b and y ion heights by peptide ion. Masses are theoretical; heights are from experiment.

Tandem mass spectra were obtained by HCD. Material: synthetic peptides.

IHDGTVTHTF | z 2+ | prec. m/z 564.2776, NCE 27
(166.086,6) (y1)
(251.150,86) (b2)
(267.134,19) (y2)
(366.177,16) (b3)
(404.193,12) (y3)
(431.214,22) (b8++)
(481.738,35) (b9++)
(505.241,9) (y4)
(507.736,100) (y9++)
(524.246,4) (b5)
(604.309,4) (y5)
(623.315,6) (b6)
(705.357,4) (y6)
(724.362,12) (b7)
(762.378,21) (y7)
(861.421,7) (b8)
(877.405,89) (y8)
(1014.464,3) (y9)

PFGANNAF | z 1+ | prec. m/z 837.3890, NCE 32
(245.128,47) (b2)
(302.150,100) (b3)
(351.166,6) (y3)
(373.187,65) (b4)
(487.230,75) (b5)
(593.268,5) (y6)
(601.273,36) (b6)
(672.310,41) (b7)
(740.336,7) (y7)

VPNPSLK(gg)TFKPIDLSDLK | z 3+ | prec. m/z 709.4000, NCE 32
(147.113,19) (y1)
(197.128,15) (b2)
(260.197,43) (y2)
(311.171,11) (b3)
(375.224,4) (y3)
(408.224,1) (b4)
(450.755,10) (y8++)
(462.256,9) (y4)
(514.803,2) (y9++)
(575.340,19) (y5)
(608.340,2) (b6)
(613.848,2) (b10++)
(638.861,2) (y11++)
(690.367,11) (y6)
(759.930,10) (y12++)
(776.430,2) (b13++)
(803.451,5) (y7)
(816.472,9) (y13++)
(832.972,1) (b14++)
(850.478,2) (b7)
(859.988,13) (y14++)
(900.504,61) (y8)
(908.514,100) (y15++)
(934.002,5) (b16++)
(965.536,24) (y16++)
(1014.062,8) (y17++)
(1028.599,7) (y9)
(1098.594,5) (b9)
(1175.667,6) (y10)
(1276.715,6) (y11)
(1518.853,3) (y12)

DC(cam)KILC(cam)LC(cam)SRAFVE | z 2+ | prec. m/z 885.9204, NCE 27
(148.060,13) (y1)
(247.129,7) (y2)
(276.065,51) (b2)
(404.160,40) (b3)
(517.244,93) (b4)
(621.336,7) (y5)
(630.328,31) (b5)
(653.807,11) (b10++)
(689.325,24) (b11++)
(708.367,18) (y6)
(748.392,38) (y12++)
(762.860,76) (b12++)
(790.359,18) (b6)
(812.394,80) (b13++)
(828.407,87) (y13++)
(868.398,64) (y7)
(903.443,13) (b7)
(981.482,38) (y8)
(1141.513,80) (y9)
(1254.597,100) (y10)
(1367.681,38) (y11)

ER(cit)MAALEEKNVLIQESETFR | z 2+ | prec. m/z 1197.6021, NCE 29
(175.119,17) (y1)
(287.135,19) (b2)
(322.187,7) (y2)
(418.175,17) (b3)
(423.235,26) (y3)
(489.213,10) (b4)
(560.250,7) (b5)
(639.310,51) (y5)
(768.352,27) (y6)
(896.411,89) (y7)
(917.981,17) (y15++)
(953.499,17) (y16++)
(989.018,34) (y17++)
(1009.495,60) (y8)
(1054.538,53) (y18++)
(1122.579,95) (y9)
(1221.647,49) (y10)
(1272.625,18) (b11)
(1335.690,100) (y11)
(1463.785,42) (y12)
(1592.828,43) (y13)
(1721.870,33) (y14)
(1834.954,20) (y15)
(1905.992,8) (y16)

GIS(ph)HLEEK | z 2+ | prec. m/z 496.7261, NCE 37
(147.113,100) (y1)
(171.113,13) (b2)
(276.155,68) (y2)
(328.174,13) (y5++)
(338.111,3) (b3)
(405.198,26) (y3)
(411.673,2) (y6++)
(475.170,4) (b4)
(518.282,47) (y4)
(588.254,4) (b5)
(655.341,18) (y5)
(717.297,2) (b6)
(822.339,3) (y6)

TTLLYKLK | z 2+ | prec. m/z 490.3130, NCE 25
(147.113,9) (y1)
(203.103,51) (b2)
(260.197,6) (y2)
(316.187,14) (b3)
(388.292,7) (y3)
(389.265,26) (y6++)
(429.271,7) (b4)
(439.789,20) (y7++)
(551.355,45) (y4)
(592.334,2) (b5)
(664.439,61) (y5)
(720.429,1) (b6)
(777.523,100) (y6)
(833.513,7) (b7)
(878.571,7) (y7)

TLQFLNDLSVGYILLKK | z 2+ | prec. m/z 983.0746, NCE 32
(147.113,18) (y1)
(215.139,58) (b2)
(275.208,27) (y2)
(343.198,100) (b3)
(388.292,27) (y3)
(490.266,55) (b4)
(501.376,32) (y4)
(603.350,15) (b5)
(614.460,20) (y5)
(738.445,5) (y13++)
(811.979,10) (y14++)
(832.420,20) (b7)
(834.545,55) (y7)
(876.009,22) (y15++)
(933.613,32) (y8)
(1020.645,62) (y9)
(1133.729,38) (y10)
(1248.756,30) (y11)
(1362.799,77) (y12)
(1475.883,30) (y13)
(1622.952,18) (y14)

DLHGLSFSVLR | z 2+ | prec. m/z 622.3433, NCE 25
(175.119,3) (y1)
(288.203,1) (y2)
(366.177,31) (b3)
(423.199,9) (b4)
(474.303,3) (y4)
(508.288,100) (y9++)
(536.283,11) (b5)
(564.830,17) (y10++)
(621.372,6) (y5)
(708.404,17) (y6)
(821.488,8) (y7)
(878.509,40) (y8)
(1015.568,3) (y9)
(1069.568,1) (b10)

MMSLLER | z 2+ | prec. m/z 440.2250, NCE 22
(175.119,2) (y1)
(263.088,25) (b2)
(304.162,3) (y2)
(350.120,4) (b3)
(374.705,3) (y6++)
(417.246,9) (y3)
(530.330,8) (y4)
(617.362,100) (y5)
(748.402,31) (y6)

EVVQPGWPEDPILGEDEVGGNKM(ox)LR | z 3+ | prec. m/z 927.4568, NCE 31
(175.119,11) (y1)
(229.118,80) (b2)
(288.203,4) (y2)
(328.187,27) (b3)
(435.238,4) (y3)
(456.245,9) (b4)
(510.269,3) (y9++)
(610.320,3) (b6)
(660.814,5) (y12++)
(717.356,8) (y13++)
(734.398,5) (y6)
(791.419,42) (y7)
(796.399,11) (b7)
(822.425,65) (y15++)
(879.938,12) (y16++)
(890.488,11) (y8)
(944.459,5) (y17++)
(992.986,100) (y18++)
(1019.530,17) (y9)
(1086.026,3) (y19++)
(1114.536,4) (y20++)
(1134.557,12) (y10)
(1163.063,45) (y21++)
(1263.600,7) (y11)
(1320.621,37) (y12)
(1433.705,15) (y13)
(1643.842,25) (y15)